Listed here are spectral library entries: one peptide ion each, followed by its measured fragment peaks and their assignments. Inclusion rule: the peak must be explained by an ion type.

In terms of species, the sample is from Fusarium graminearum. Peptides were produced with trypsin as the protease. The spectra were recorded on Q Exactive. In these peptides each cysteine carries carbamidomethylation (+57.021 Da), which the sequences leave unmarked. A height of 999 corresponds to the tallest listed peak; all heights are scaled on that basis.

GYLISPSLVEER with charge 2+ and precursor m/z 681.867
136.076 195 imm. Y
157.097 23 internal SP-CO
158.093 14 y1-NH3
173.129 19 internal IS-CO
175.120 120 y1
185.093 37 internal SP
193.098 329 a2
199.181 96 internal LI-CO
201.124 67 internal IS
221.093 576 b2
227.176 43 internal LI
249.161 16 internal YL-CO
272.126 10 internal SPS
277.156 11 internal YL
280.165 20 internal ISP-H2O
287.139 15 y2-NH3
298.178 17 internal ISP
304.163 119 y2
314.208 39 internal LIS
316.166 17 b3-H2O
334.177 490 b3
385.209 21 internal ISPS
415.228 100 y7^2
419.264 12 a4
433.205 41 y3
447.263 19 b4
449.732 12 y8-H2O^2
458.745 23 y8^2
526.289 13 internal PSLVE
532.276 60 y4
534.294 21 b5
645.354 23 y5
672.869 15 p-H2O^2
732.395 78 y6
829.444 691 y7
898.458 38 y8-H2O
916.476 999 y8
1011.545 22 y9-H2O
1029.561 416 y9
1142.640 67 y10
Match probability: 99%

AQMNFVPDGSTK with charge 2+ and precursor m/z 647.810
101.072 78 imm. Q
104.053 77 imm. M
120.081 136 imm. F
129.103 153 y1-H2O
130.087 45 y1-NH3
147.113 77 y1
169.134 33 internal VP-CO
172.108 35 a2
183.077 261 b2-NH3
197.129 25 internal VP
200.103 569 b2
234.124 33 internal NF-CO
246.091 102 internal MN
248.161 36 y2
262.120 51 internal NF
270.109 26 internal PDG
331.143 45 b3
361.188 41 internal NFV
392.215 195 y4
393.160 139 internal MNF
428.159 34 b4-NH3
458.189 23 internal PDGST
492.226 24 internal MNFV
507.243 43 y5
586.287 91 y6-H2O
592.258 25 b5
604.295 999 y6
685.355 35 y7-H2O
703.363 243 y7
850.437 108 y8
964.469 210 y9
1095.514 151 y10
Match probability: 99%

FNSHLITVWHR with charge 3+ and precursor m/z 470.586
110.072 257 imm. H
120.081 999 imm. F
156.593 19 y2^2
158.093 33 y1-NH3
159.092 189 imm. W
173.129 54 internal TV-CO
175.119 282 y1
197.104 28 internal SH-CO
201.124 16 internal TV
207.088 18 internal SH-H2O
223.156 39 internal HL-CO
225.099 143 internal SH
234.125 15 a2
241.120 71 y3-NH3^2
245.093 29 b2-NH3
249.633 46 y3^2
251.151 61 internal HL
262.119 39 b2
286.154 18 internal VW
294.168 14 y2-H2O
295.152 40 y2-NH3
299.168 22 y4^2
312.178 195 y2
321.131 37 internal NSH-H2O
324.147 47 internal WH
338.183 94 internal SHL
339.143 66 internal NSH
451.270 15 internal SHLI
452.225 53 internal NSHL
458.215 53 a4
468.200 23 b4-H2O
481.232 36 y3-NH3
486.212 81 b4
498.258 415 y3
531.307 46 y8^2
571.301 52 a5
574.820 15 y9^2
581.288 15 b5-H2O
582.267 25 b5-NH3
597.327 148 y4
599.295 108 b5
631.848 17 y10^2
680.364 14 y5-H2O
681.354 17 y5-NH3
695.359 16 b6-NH3
698.375 310 y5
712.380 39 b6
794.431 14 y6-NH3
795.416 61 b7-H2O
811.459 227 y6
813.435 27 b7
907.511 13 y7-NH3
924.544 174 y7
Match probability: 99%

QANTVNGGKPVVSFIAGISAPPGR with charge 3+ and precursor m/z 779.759
172.108 80 a2
175.120 76 y1
200.103 91 b2
296.197 113 internal PVV
297.119 68 b3-NH3
329.190 68 y3
398.171 129 b4-NH3
409.221 226 y4-NH3
415.195 72 b4
426.247 705 y4
496.253 85 b5-H2O
584.318 773 y6
697.406 194 y7
724.347 65 b8-H2O
754.425 999 y8
825.461 857 y9
852.426 100 b9-H2O
938.551 194 y10
1172.645 192 y12
1467.843 224 y15
Match probability: 99%

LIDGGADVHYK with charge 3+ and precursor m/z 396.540
84.082 73 imm. K-NH3
86.097 999 imm. L/I
87.056 14 internal GG-CO
88.040 63 imm. D
101.072 41 internal GA-CO
110.072 135 imm. H
115.051 21 internal GG
129.066 32 internal GA
129.103 87 y1-H2O
130.087 40 y1-NH3
136.076 31 imm. Y
145.061 86 internal DG-CO
147.113 87 y1
173.056 115 internal DG
199.181 356 a2
201.124 26 internal ID-CO
227.176 42 b2
229.119 19 internal ID
230.078 100 internal DGG
237.135 34 internal VH
244.094 17 internal GAD
273.138 21 internal HY-CO
273.657 14 y4^2
292.168 11 y2-H2O
301.133 51 internal HY
310.177 88 y2
352.163 54 internal DVH
366.690 36 y6^2
400.199 17 internal VHY
423.200 20 internal ADVH
423.709 38 y8^2
447.238 104 y3
515.226 22 internal DVHY
546.305 71 y4
661.334 98 y5
732.370 45 y6
789.389 50 y7
846.410 47 y8
961.438 36 y9
Match probability: 99%

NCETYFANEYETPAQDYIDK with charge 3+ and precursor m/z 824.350
186.088 75 internal AN
216.099 41 internal NE-CO
219.113 31 internal FA
226.082 99 internal NE-H2O
237.125 33 internal TY-CO
244.094 146 internal NE
247.086 47 a2
247.109 31 internal TY-H2O
258.055 50 b2-NH3
262.141 183 y2
265.118 117 internal TY
275.081 229 b2
293.114 161 internal EY
297.156 122 internal PAQ
315.131 100 internal ANE
333.155 47 internal FAN
373.117 52 internal CET-H2O
375.223 100 y3
376.155 53 internal ETY-H2O
389.145 31 internal NEY-H2O
391.131 47 internal CET
394.166 77 internal ETY
404.123 142 b3
407.156 90 internal NEY
412.185 227 internal PAQD
462.198 64 internal FANE
475.236 306 y8^2
487.162 162 b4-H2O
505.174 122 b4
538.291 214 y4
575.249 209 internal PAQDY
640.243 39 a5
650.227 148 b5-H2O
653.321 161 y5
668.232 72 b5
688.331 97 internal PAQDYI
763.363 44 y6-H2O
764.350 60 y6-NH3
781.374 138 y6
798.281 59 b6-NH3
815.307 143 b6
852.418 188 y7
868.325 56 b7-H2O
869.320 83 b7-NH3
886.342 60 b7
887.350 66 b7+i
931.459 50 y8-H2O
949.465 999 y8
983.362 65 b8-NH3
1000.392 36 b8
1050.516 373 y9
1112.407 71 b9-NH3
1129.432 212 b9
1161.541 168 y10-H2O
1179.553 205 y10
1324.627 45 y11-H2O
1342.623 101 y11
1343.635 104 y11+i
Match probability: 99%